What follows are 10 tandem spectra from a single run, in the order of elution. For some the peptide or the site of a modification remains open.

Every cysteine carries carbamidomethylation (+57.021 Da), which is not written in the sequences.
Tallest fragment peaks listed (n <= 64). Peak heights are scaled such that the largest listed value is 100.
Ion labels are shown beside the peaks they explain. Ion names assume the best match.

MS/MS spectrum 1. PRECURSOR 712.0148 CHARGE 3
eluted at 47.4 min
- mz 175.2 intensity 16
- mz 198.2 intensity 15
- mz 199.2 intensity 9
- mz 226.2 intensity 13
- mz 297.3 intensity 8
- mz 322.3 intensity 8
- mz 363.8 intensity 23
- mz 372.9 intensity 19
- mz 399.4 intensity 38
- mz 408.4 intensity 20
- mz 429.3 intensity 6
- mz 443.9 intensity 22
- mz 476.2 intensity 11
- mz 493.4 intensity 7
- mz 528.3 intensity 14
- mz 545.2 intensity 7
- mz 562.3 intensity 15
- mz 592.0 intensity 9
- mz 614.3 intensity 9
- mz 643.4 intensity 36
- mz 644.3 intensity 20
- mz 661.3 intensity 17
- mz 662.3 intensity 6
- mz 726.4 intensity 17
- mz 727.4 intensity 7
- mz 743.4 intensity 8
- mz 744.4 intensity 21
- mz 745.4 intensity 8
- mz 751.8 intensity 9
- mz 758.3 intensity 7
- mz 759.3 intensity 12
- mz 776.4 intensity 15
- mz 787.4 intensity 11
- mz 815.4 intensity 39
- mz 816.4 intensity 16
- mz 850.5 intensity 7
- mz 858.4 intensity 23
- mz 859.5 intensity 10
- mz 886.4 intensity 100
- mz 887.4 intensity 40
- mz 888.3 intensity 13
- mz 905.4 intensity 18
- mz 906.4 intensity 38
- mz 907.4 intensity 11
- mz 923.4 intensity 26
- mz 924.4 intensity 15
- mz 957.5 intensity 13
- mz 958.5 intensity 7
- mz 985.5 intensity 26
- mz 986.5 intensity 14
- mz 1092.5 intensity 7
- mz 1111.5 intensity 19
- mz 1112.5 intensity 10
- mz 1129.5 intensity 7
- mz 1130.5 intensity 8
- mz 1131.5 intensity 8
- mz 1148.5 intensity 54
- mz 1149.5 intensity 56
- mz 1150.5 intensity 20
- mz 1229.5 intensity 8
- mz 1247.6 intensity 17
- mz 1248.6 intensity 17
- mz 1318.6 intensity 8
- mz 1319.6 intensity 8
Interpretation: unassigned

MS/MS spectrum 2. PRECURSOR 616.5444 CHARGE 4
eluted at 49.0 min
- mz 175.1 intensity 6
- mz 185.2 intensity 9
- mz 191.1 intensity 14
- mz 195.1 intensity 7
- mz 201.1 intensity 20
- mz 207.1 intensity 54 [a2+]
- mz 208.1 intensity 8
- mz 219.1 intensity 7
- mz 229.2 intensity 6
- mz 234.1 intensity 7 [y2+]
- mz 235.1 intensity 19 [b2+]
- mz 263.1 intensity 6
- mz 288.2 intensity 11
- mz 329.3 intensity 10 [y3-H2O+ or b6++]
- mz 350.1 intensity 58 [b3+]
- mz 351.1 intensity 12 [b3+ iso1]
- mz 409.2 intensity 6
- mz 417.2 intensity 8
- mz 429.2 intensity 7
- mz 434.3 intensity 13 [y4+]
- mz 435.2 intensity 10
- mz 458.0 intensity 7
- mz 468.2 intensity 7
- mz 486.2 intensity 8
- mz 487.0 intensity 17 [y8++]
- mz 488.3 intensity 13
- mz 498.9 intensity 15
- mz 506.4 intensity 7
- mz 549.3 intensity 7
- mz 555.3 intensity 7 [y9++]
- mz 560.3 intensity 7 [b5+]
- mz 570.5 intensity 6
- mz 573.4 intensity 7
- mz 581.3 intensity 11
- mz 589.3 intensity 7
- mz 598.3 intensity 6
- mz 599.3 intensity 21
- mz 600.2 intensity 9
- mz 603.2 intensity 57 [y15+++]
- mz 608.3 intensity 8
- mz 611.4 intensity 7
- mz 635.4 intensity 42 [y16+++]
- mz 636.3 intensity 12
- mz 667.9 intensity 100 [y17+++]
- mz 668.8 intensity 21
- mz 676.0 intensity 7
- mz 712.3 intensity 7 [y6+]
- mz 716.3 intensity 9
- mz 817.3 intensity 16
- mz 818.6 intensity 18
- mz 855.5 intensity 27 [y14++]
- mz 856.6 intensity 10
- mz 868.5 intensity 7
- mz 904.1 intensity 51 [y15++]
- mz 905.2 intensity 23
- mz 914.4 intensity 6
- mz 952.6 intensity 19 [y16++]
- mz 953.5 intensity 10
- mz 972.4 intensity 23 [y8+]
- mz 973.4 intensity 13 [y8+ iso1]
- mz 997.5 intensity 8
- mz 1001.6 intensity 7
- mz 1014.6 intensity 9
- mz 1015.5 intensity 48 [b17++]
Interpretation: SFDIPPPPMDEKHPYYN(deam)SISK, secure, 98%

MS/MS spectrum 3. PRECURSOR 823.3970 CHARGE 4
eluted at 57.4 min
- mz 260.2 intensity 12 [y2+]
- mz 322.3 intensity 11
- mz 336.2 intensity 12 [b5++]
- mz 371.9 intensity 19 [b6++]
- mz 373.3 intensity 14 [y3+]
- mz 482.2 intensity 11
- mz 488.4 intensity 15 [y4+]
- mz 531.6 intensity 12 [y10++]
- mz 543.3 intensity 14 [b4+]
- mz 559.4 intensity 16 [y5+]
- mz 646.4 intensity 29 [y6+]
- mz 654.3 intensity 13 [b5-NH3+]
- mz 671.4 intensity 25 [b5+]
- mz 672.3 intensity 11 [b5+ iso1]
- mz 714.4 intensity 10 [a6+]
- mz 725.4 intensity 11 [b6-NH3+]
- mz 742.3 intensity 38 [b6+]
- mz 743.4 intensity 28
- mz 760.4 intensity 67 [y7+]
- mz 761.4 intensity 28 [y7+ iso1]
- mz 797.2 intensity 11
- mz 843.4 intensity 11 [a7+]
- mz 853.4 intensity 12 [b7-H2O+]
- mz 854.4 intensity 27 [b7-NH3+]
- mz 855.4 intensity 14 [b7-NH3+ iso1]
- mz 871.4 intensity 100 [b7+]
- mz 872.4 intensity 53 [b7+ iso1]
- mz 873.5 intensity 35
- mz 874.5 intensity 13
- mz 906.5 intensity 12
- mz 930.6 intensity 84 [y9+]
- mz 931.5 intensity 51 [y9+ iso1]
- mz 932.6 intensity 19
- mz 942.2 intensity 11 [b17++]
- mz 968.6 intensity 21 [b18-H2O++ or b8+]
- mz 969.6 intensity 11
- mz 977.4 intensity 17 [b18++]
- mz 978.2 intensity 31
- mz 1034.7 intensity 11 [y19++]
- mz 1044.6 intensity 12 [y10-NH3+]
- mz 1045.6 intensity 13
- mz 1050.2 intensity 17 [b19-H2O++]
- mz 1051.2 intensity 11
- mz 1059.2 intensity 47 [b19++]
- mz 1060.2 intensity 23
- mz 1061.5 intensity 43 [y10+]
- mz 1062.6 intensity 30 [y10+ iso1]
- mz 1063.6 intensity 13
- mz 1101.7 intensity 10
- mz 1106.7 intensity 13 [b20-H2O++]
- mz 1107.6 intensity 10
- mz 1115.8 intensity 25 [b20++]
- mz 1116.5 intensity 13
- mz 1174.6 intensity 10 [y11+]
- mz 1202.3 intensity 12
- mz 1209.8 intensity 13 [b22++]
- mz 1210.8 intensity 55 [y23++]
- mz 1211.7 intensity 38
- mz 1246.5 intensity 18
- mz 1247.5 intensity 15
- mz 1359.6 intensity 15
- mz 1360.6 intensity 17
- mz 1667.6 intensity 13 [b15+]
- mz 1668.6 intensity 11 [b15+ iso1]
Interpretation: QREEQAEPD(-h2o)GTEEADKSAYLMGLNSADLLK, outside chance, 35%; QREEQAEPDGT(-h2o)EEADKSAYLMGLNSADLLK, outside chance, 15%; QREEQAEPDGTEEADKS(-h2o)AYLMGLNSADLLK, outside chance, 15%; QREEQAEPDGTEEAD(-h2o)KSAYLMGLNSADLLK, outside chance, 10%

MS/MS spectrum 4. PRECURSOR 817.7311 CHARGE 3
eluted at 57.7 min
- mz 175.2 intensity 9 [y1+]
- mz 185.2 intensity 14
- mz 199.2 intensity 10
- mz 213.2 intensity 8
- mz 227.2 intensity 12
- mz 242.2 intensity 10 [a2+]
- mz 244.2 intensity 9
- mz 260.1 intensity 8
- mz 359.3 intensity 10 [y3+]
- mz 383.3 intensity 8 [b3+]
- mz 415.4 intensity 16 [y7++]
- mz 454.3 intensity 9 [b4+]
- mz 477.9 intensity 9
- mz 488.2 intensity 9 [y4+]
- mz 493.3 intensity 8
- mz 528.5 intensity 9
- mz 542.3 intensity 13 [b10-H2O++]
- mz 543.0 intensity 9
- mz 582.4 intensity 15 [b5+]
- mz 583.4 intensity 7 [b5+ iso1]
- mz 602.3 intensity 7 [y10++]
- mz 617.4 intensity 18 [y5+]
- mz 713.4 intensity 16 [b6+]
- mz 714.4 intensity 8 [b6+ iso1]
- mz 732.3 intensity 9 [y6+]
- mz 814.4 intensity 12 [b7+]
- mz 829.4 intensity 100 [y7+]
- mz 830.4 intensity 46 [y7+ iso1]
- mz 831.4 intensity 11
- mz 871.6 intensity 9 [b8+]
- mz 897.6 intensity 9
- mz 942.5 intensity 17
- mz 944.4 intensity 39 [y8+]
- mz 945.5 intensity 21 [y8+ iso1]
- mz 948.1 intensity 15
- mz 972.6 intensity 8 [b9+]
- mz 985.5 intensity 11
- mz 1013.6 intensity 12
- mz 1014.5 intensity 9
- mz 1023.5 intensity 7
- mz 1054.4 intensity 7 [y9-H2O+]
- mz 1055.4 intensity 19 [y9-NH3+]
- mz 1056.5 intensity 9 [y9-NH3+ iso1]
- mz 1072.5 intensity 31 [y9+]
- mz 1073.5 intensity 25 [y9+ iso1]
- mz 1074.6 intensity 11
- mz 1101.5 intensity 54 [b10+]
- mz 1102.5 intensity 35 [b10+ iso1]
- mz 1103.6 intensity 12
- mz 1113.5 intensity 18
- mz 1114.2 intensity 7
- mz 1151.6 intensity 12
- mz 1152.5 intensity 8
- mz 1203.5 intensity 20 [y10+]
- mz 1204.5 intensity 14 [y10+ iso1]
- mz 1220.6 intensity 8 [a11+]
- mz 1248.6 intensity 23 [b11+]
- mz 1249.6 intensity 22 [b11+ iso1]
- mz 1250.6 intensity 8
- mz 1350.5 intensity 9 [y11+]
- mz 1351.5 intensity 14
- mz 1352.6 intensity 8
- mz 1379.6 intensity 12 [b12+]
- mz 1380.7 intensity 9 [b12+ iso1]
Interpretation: RILAQMTGTEFMQDPDEEALR, probable, 90%

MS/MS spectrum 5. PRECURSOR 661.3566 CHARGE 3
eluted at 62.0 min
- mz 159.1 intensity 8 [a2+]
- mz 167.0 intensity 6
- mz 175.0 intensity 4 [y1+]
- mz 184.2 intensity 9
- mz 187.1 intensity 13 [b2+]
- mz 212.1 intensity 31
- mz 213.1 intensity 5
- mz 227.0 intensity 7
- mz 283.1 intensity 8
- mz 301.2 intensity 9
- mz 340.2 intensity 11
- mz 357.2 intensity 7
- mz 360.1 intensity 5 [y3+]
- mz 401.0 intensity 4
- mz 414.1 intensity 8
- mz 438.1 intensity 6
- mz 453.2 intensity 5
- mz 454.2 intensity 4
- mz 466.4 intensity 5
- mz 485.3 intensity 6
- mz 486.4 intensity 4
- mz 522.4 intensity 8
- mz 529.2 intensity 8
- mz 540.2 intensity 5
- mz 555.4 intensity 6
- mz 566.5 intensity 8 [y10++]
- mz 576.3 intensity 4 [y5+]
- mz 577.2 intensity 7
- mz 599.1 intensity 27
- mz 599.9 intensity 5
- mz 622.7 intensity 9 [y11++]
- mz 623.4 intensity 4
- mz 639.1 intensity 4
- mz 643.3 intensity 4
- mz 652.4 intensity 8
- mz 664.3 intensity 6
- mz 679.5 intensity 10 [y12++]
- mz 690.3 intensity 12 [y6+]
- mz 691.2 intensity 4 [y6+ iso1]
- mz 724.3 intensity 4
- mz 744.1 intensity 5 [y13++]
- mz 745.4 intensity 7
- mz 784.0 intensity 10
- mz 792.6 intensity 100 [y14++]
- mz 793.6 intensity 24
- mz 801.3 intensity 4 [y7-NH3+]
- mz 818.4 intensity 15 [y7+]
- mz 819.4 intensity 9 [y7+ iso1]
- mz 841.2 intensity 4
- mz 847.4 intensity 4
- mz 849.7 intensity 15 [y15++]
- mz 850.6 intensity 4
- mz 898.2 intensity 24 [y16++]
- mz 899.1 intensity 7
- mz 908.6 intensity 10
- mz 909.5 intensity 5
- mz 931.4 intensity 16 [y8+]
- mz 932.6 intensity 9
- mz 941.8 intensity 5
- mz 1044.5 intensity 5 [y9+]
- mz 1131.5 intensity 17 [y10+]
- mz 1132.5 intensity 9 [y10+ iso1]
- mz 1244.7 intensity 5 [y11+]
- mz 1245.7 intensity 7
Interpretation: VSPN(deam)PELLSLLQNSEGKR, probable, 85%; VSPNPELLSLLQNSEGKR at M+1, outside chance, 5%

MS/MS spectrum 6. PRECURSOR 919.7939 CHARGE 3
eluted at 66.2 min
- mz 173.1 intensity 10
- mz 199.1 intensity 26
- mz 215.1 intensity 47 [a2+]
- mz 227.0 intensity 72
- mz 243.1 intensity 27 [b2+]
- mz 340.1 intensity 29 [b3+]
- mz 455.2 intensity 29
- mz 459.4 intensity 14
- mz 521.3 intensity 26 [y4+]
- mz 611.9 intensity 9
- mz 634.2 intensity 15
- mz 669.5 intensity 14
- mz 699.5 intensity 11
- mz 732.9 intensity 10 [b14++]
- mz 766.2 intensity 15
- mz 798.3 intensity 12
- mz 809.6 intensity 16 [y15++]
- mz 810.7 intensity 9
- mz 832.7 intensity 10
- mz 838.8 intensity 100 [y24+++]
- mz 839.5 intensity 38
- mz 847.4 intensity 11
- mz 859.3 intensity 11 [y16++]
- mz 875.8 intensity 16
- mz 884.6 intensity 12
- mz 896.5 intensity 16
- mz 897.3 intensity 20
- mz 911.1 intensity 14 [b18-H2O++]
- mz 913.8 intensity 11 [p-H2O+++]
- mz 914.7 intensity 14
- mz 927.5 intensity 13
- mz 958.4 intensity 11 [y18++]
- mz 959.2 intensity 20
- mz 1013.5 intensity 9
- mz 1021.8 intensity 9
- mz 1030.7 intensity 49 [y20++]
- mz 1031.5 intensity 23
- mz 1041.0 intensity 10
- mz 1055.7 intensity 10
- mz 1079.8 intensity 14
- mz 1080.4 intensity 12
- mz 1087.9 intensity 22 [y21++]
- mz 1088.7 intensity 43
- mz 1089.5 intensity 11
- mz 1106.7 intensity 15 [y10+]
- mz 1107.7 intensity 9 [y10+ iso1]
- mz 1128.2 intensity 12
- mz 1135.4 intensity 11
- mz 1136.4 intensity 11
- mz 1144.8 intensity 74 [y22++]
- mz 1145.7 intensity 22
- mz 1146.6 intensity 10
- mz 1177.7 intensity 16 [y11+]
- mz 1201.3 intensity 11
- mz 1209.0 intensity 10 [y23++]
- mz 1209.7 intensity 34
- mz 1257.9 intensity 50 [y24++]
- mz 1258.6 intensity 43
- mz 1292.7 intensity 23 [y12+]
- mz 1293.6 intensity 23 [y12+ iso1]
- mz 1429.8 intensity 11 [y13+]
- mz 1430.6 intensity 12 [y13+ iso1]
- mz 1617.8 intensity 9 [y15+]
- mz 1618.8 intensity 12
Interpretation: IEPELDGSAQVTSHDASTNGLINFIK at M+1, favoured, 65%; IEPELDGSAQ(deam)VTSHDASTNGLINFIK, outside chance, 10%; IEPELDGSAQVTSHDASTN(deam)GLINFIK, outside chance, 10%

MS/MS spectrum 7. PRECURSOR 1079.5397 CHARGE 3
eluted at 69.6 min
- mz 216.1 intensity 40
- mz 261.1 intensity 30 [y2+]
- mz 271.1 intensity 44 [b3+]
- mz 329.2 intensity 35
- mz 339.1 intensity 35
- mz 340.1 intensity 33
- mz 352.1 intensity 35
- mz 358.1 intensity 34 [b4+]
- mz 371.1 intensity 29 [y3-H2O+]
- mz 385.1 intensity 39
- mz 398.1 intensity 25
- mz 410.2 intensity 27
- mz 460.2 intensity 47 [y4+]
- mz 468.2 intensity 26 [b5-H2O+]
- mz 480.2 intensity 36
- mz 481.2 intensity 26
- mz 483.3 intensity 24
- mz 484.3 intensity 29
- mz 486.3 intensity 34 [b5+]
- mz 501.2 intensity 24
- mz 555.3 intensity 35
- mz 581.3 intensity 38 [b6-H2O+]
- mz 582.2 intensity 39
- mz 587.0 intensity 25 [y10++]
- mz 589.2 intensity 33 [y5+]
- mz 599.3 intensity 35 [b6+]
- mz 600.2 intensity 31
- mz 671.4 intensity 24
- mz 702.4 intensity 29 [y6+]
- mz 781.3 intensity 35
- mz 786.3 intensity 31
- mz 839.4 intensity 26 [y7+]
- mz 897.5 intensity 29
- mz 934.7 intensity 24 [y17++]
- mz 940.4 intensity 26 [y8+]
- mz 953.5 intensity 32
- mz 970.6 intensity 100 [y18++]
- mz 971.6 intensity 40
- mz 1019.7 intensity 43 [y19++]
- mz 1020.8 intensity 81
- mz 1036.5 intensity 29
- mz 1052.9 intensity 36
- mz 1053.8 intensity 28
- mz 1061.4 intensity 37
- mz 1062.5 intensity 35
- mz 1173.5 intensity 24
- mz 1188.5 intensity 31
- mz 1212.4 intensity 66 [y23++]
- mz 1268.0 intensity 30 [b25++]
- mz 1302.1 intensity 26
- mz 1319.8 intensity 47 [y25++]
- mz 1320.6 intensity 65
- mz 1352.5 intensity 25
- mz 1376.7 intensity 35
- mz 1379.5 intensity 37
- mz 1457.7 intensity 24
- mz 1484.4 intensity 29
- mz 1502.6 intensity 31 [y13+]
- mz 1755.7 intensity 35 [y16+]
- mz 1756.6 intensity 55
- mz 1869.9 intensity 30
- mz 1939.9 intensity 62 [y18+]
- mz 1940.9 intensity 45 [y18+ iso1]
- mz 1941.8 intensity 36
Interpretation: AAQSQLSQGDLVVAID(-h2o)GVNTDTMTHLEAQNK, uncertain, 40%; AAQSQLSQGDLVVAIDGVNTD(-h2o)TMTHLEAQNK, outside chance, 25%; AAQSQLSQGDLVVAIDGVNT(-h2o)DTMTHLEAQNK, outside chance, 10%; AAQSQLSQGDLVVAIDGVNTDT(-h2o)MTHLEAQNK, outside chance, 5%

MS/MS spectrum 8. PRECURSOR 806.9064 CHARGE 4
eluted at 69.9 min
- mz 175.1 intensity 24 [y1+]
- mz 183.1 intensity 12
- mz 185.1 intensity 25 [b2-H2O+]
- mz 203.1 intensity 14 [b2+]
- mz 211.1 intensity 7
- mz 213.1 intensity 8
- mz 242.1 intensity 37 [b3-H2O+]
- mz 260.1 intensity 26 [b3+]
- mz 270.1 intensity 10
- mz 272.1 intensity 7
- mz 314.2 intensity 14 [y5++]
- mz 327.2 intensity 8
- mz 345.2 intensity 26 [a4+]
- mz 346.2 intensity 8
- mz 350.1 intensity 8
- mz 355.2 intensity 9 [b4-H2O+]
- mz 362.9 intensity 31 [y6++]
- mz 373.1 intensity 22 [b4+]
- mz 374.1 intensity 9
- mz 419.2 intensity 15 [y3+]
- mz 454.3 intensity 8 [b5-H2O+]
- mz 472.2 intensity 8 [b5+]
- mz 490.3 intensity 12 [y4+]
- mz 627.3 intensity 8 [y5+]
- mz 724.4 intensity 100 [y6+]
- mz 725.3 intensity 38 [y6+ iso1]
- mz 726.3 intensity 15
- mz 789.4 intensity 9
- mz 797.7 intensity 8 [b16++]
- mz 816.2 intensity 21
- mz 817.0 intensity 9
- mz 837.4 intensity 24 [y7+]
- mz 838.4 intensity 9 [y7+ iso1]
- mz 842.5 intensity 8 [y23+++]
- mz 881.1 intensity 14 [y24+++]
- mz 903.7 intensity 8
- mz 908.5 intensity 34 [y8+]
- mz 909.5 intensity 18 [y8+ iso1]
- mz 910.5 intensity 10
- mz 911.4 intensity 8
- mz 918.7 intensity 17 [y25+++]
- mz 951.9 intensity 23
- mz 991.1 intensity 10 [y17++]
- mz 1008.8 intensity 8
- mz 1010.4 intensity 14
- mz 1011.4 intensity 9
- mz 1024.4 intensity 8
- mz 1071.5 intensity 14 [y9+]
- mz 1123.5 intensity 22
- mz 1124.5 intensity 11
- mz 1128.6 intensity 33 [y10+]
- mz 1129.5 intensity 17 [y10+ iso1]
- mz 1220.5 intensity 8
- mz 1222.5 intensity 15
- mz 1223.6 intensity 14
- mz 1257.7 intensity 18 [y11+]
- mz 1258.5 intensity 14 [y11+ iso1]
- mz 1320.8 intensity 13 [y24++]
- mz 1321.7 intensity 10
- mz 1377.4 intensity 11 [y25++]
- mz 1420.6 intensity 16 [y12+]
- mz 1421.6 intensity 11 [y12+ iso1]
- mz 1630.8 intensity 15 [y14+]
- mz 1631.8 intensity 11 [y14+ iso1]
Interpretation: TTGIVLDS(fo)GDGVTHNVPIYEGYALPHAIMR, uncertain, 50%; TTGIVLDSGDGVT(fo)HNVPIYEGYALPHAIMR, outside chance, 35%

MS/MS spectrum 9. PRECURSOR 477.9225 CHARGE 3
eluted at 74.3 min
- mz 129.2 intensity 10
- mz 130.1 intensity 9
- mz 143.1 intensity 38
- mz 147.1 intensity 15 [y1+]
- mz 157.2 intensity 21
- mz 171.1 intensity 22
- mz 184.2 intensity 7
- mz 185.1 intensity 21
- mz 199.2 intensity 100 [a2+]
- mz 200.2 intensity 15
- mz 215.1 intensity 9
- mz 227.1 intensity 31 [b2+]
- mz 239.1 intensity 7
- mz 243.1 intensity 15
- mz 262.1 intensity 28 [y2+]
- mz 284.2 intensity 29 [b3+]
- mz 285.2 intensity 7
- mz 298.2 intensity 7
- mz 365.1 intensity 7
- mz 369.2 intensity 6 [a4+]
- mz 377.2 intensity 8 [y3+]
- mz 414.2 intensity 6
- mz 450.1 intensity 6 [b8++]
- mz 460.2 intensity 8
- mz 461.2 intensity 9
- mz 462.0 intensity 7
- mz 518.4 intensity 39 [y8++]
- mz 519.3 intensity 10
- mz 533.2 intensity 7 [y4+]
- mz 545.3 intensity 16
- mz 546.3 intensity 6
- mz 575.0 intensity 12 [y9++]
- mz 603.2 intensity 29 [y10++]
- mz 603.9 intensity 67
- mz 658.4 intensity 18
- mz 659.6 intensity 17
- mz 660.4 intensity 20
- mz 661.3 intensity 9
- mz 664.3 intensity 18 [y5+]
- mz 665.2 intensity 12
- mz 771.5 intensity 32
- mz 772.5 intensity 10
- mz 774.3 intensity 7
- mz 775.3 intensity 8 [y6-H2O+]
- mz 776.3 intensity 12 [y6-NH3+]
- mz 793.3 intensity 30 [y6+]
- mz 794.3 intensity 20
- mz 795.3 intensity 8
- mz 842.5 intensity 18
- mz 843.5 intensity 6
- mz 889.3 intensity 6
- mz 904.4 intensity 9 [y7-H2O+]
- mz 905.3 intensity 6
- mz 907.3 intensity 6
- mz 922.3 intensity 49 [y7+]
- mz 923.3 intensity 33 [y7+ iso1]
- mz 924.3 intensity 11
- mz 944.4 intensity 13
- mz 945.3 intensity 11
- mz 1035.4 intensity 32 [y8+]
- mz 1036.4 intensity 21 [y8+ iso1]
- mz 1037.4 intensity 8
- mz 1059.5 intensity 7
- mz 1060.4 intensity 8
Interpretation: LLGLLEEMRDDK, secure, 99%

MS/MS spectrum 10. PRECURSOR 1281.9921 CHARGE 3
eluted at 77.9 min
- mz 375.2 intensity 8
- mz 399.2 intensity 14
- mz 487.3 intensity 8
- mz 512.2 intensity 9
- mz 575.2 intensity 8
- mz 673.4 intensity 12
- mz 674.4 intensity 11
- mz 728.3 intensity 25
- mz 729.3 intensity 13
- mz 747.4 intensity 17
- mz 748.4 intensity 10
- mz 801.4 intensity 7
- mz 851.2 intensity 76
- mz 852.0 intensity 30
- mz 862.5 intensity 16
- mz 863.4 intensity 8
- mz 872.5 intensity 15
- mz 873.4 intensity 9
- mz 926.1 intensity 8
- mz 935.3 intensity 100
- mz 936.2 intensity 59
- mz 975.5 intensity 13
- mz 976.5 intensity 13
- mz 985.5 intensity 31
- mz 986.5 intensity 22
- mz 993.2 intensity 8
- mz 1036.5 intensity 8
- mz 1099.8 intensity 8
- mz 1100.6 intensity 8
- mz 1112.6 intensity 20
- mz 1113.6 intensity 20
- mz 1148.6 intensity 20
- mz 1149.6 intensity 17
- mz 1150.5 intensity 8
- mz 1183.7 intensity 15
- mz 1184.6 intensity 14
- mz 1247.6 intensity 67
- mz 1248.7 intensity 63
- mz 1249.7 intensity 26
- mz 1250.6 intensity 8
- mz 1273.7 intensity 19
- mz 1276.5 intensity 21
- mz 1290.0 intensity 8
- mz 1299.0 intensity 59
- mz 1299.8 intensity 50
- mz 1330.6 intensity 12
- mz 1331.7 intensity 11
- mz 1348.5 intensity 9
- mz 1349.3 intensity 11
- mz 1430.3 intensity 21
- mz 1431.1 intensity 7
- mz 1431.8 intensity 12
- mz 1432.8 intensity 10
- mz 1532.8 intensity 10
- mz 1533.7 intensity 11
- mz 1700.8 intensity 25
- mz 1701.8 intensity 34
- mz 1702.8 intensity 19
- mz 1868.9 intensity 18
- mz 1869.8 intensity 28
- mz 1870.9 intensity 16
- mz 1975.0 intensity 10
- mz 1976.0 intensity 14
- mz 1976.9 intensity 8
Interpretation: unidentified

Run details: Organism of origin: Homo sapiens. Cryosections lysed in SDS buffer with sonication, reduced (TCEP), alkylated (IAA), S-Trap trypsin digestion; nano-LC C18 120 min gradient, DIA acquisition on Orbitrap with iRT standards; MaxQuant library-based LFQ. Sample details: material: skeletal muscle biopsy; clinical group: healthy (no neuromuscular disorder); extract: whole tissue protein lysate, tryptic digest. Digested with trypsin. These are HCD spectra acquired on Orbitrap Fusion Lumos. Fragments were measured at unit resolution, so match them within 0.5 m/z.